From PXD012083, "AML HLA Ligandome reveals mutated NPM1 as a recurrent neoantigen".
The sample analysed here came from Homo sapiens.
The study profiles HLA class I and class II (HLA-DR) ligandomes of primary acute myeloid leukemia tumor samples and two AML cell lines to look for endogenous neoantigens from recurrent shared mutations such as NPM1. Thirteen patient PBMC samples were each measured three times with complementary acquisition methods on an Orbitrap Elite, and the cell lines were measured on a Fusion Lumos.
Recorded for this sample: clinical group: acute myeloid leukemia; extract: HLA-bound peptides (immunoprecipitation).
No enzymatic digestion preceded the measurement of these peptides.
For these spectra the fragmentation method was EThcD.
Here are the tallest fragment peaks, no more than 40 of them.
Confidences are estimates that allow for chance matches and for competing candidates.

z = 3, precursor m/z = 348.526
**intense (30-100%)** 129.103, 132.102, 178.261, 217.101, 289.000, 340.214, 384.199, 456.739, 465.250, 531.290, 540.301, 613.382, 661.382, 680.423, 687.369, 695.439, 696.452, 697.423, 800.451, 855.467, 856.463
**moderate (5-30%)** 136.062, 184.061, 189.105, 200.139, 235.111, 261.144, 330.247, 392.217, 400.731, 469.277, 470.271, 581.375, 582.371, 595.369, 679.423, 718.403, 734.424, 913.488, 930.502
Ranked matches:
1) ATHGRFLEI, near certain, 99%
Order not shown by the fragments: A1-T2
Assignments:
* 540.301 = c(5)
* 661.382 = z(5)
* 687.369 = c(6)
* 465.250 = c(8)^2+
* 384.199 = c(4)
* 456.739 = b(8)^2+
* 856.463 = z(7)+H
* 800.451 = c(7)
* 855.467 = z(7)
* 132.102 = y(1)
* 734.424 = y(6)
* 392.217 = b(7)^2+
* 400.731 = c(7)^2+
* 261.144 = y(2)
* 718.403 = z(6)